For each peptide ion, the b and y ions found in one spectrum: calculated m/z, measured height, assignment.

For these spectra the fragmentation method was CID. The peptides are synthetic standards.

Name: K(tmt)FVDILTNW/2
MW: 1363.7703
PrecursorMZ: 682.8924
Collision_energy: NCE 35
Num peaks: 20
205.0972 15 y1
319.1401 235 y2
360.2181 15 b4++
416.7601 88 b5++
420.1878 191 y3
473.3022 294 b6++
505.3336 44 b2
523.8260 279 b7++
533.2719 206 y4
580.8475 999 b8++
604.4020 147 b3
646.3559 162 y5
719.4290 162 b4
761.3828 59 y6
832.5130 382 b5
860.4512 29 y7
945.5970 529 b6
1007.5197 15 y8
1046.6448 411 b7
1160.6876 44 b8

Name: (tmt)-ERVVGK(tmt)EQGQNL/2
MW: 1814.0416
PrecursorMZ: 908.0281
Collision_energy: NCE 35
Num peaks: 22
359.2128 20 b1
515.3139 50 b2
559.2834 10 y5
564.3687 90 b6++
614.3823 60 b3
628.8900 280 b7++
692.9193 140 b8++
713.4507 110 b4
721.4300 130 b9++
728.9253 250 y11++
770.4722 30 b5
785.4593 160 b10++
842.4808 999 b11++
1045.5840 30 y7
1102.6053 120 y8
1127.7301 40 b6
1201.6738 40 y9
1256.7727 60 b7
1300.7422 40 y10
1384.8313 20 b8
1456.8434 20 y11
1569.9113 20 b10

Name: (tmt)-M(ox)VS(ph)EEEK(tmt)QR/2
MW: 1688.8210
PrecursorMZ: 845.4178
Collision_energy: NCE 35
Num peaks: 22
303.1775 30 y2
377.2056 250 b1
395.2426 50 y4++
459.7639 80 y5++
476.2740 290 b2
524.2852 10 y6++
607.7844 210 y7++
643.2724 100 b3
657.3186 320 y8++
660.4354 999 y3
694.3326 50 b7++
758.3619 270 b8++
772.3150 300 b4
789.4780 589 y4
901.3575 180 b5
918.5206 390 y5
1030.4001 509 b6
1047.5632 719 y6
1214.5615 180 y7
1313.6300 150 y8
1387.6581 70 b7
1515.7167 80 b8

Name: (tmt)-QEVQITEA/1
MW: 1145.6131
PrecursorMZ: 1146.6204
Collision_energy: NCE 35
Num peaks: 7
358.2288 70 b1
487.2714 310 b2
586.3398 370 b3
714.3984 999 b4
827.4824 819 b5
928.5301 390 b6
1057.5728 729 b7

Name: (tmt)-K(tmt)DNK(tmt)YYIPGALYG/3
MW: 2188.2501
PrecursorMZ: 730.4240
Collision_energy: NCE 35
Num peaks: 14
239.1026 35 y2
352.1867 59 y3
577.2980 247 y6
587.4281 35 b1
668.9132 47 b5++
690.3821 35 y7
702.4550 35 b2
750.4449 247 b6++
806.9869 999 b7++
884.0240 59 b9++
919.5426 541 b10++
976.0847 623 b11++
1016.5088 24 y9
1487.8096 12 y11

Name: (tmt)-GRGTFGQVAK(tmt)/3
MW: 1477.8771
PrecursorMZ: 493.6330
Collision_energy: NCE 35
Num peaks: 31
188.6415 17 y1++
222.1500 50 b2++
224.1601 17 y2++
250.6608 33 b3++
273.6943 17 y3++
287.1917 50 b1
301.1846 33 b4++
337.7236 33 y4++
366.2343 100 y5++
374.7188 33 b5++
376.2757 782 y1
403.2296 166 b6++
439.7685 117 y6++
443.2928 100 b2
447.3128 999 y2
467.2588 866 b7++
500.3142 33 b3
516.7930 266 b8++
518.8030 33 y8++
546.3813 416 y3
552.3116 250 b9++
596.8536 67 y9++
601.3619 67 b4
674.4398 117 y4
731.4613 216 y5
748.4304 50 b5
805.4518 33 b6
878.5297 33 y6
933.5104 67 b7
1032.5787 17 b8
1103.6160 17 b9